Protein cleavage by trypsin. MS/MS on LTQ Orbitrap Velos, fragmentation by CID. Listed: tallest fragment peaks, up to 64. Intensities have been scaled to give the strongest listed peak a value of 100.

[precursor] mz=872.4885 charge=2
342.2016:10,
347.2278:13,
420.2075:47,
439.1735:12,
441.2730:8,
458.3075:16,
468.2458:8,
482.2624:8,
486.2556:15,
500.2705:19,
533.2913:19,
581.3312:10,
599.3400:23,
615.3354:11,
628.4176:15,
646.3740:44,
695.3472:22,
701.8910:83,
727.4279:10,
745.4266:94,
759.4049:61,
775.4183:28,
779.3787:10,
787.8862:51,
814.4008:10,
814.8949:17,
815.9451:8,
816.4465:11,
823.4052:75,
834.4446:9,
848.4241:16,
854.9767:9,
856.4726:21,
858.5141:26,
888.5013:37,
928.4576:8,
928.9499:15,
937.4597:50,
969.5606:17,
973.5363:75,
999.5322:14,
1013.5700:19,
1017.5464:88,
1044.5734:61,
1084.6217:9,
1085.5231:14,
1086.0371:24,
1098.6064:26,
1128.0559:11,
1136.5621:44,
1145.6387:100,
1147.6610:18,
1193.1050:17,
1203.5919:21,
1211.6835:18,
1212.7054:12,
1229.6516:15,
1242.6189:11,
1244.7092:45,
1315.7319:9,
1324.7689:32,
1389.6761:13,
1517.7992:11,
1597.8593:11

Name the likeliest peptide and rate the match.
LLDSAVKELELISGQ(+0.98)K (good, 95%)

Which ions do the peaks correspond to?
342.2016  b(3)
420.2075  y(4)
482.2624  b(5)-H2O
500.2705  b(5)
533.2913  y(5)
581.3312  b(6)-H2O
599.3400  b(6)
646.3740  y(6)
701.8910  y(13)^2
727.4279  b(7)
759.4049  y(14)^2
775.4183  y(7)
815.9451  y(15)^2
816.4465  y(15)^2 13C
856.4726  b(8)
888.5013  y(8)
969.5606  b(9)
999.5322  y(9)-H2O
1017.5464  y(9)
1098.6064  b(10)
1145.6387  y(10)
1211.6835  b(11)
1244.7092  y(11)
1315.7319  y(12)
1324.7689  b(12)
1517.7992  y(14)
1597.8593  b(15)

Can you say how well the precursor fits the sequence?
Theory gives m/z 872.4906; the error is then -2.4 ppm.

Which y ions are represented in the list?
y4, y5, y6, y7, y8, y9, y10, y11, y12, y13, y14 and y15.

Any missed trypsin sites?
n = 1; after K7.